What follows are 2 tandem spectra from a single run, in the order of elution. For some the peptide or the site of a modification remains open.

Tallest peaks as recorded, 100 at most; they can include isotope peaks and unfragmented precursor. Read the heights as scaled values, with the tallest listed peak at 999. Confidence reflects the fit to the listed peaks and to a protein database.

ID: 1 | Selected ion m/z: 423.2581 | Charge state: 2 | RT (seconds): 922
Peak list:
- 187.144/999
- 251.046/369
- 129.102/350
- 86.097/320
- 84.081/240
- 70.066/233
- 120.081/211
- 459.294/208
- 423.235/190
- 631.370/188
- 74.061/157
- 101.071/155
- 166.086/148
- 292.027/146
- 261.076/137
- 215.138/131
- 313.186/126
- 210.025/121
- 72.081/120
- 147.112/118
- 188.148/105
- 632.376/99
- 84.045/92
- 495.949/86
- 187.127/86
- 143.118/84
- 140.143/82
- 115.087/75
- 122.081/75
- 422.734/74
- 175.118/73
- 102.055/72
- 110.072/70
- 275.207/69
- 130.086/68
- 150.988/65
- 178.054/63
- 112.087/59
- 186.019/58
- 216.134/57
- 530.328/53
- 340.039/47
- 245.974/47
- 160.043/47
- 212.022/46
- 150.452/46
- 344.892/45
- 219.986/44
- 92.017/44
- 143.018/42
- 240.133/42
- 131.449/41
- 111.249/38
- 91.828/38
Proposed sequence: TLTAPSKK (80%)
Peak identities: 187.144 a_2; 129.102 y_1-H2O; 86.097 imm(L/I); 84.081 imm(K-NH3); 70.066 imm(P); 459.294 y_4; 631.370 y_6; 74.061 a_1; 215.138 b_2; 313.186 int. PSK; 147.112 y_1; 188.148 a_2 13C; 632.376 y_6 13C; 275.207 y_2; 130.086 y_1-NH3; 216.134 int. SK; 530.328 y_5

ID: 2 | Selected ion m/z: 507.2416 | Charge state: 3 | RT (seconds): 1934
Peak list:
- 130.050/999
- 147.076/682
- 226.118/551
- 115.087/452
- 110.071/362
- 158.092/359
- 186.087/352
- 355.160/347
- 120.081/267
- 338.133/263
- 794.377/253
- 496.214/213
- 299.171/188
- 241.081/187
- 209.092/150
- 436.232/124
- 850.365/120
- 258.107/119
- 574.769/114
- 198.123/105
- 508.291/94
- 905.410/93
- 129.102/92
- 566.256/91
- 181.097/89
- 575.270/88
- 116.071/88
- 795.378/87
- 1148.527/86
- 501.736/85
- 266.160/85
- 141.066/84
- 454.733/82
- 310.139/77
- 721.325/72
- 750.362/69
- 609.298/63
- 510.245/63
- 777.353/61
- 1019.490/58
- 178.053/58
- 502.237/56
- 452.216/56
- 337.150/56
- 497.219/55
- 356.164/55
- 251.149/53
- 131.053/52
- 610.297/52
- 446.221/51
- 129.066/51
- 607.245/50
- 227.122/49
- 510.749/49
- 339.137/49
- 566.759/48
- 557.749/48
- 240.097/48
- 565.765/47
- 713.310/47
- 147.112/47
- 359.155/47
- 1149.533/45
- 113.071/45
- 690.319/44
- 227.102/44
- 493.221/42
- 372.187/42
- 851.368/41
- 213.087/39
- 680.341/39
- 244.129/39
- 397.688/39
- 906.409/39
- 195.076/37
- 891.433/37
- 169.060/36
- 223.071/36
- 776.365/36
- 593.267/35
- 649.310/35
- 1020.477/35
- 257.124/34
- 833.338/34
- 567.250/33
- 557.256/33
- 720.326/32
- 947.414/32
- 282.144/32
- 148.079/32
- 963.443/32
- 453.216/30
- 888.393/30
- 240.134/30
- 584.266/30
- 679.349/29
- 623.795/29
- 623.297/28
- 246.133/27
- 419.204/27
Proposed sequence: NAIHKDDPQEPQQ (99%)
Modified residues: none; Theoretical neutral mass: 1518.7063 Da; Bonds covered: 10 of 12
Peak identities: 130.050 y_1-NH3; 147.076 y_1; 226.118 int. PQ; 110.071 imm(H); 158.092 a_2; 186.087 b_2; 355.160 y_3-NH3; 794.377 b_7; 496.214 int. HKDD; 299.171 b_3; 209.092 int. EP-H2O; 436.232 b_4; 258.107 y_2-NH3; 574.769 b_10²⁺; 198.123 int. PQ-CO; 566.256 b_10-NH3²⁺; 575.270 b_10²⁺ 13C; 795.378 b_7 13C; 1148.527 b_10; 501.736 b_9-NH3²⁺; 266.160 int. HK; 510.245 b_9²⁺; 777.353 b_7-NH3; 1019.490 b_9; 502.237 b_9-NH3²⁺ 13C; 452.216 int. PQEP; 497.219 int. HKDD 13C; 356.164 y_3-NH3 13C; 251.149 int. IH; 131.053 y_1-NH3 13C; 446.221 b_8²⁺; 129.066 y_1-H2O; 227.122 int. PQ 13C; 510.749 b_9²⁺ 13C; 566.759 b_10-NH3²⁺ 13C; 565.765 b_10-H2O²⁺; 359.155 int. KDD; 1149.533 b_10 13C; 227.102 int. EP; 372.187 y_3; 213.087 int. DP; 244.129 int. KD; 397.688 b_7²⁺; 891.433 b_8; 169.060 b_2-NH3; 776.365 b_7-H2O; 257.124 y_2-H2O; 282.144 b_3-NH3; 148.079 y_1 13C; 453.216 int. PQEP 13C; 679.349 b_6; 623.795 b_11²⁺ 13C; 623.297 b_11²⁺; 419.204 b_4-NH3

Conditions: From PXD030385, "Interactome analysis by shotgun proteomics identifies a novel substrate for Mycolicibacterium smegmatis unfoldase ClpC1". Taxon: Mycolicibacterium smegmatis MC2 155. Sample conditions: strain: MC2155; treatment: anti-FLAG co-immunoprecipitation. Digestion was done with trypsin. Measurements were performed with Q Exactive as the instrument.